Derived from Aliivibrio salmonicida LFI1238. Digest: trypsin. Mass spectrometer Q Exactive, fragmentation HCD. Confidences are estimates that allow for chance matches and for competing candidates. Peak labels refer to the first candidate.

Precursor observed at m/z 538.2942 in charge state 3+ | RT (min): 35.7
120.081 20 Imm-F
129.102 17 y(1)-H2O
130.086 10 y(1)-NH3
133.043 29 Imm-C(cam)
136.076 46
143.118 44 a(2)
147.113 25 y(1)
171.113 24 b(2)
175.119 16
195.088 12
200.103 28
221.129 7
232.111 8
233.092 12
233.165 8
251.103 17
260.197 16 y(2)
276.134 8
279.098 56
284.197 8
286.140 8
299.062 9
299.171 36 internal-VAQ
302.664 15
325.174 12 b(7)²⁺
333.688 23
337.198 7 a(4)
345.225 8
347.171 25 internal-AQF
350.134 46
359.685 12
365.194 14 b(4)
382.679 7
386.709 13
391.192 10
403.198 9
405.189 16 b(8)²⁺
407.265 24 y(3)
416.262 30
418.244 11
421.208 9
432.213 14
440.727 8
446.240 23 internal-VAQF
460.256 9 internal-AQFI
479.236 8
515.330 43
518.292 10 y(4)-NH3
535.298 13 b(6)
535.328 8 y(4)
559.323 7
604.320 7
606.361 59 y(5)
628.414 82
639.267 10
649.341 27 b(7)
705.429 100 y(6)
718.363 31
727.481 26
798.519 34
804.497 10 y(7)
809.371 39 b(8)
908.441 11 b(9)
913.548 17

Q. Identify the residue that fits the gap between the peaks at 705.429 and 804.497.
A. The gap is 99.068, which matches valine (V), residue mass 99.068.

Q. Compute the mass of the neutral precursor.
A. 1611.861 Da, i.e. (m/z − 1.00728) × 3.

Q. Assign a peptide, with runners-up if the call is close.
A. AVGHGLNC(cam)VVAQFIK
Conf.: very high, 99%

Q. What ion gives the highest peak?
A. m/z 705.429 corresponds to y(6), i.e. the last 6 residues (VAQFIK), charge 1+.

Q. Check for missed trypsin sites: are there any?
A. No.

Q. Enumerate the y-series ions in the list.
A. y1, y2, y3, y4, y5, y6 and y7.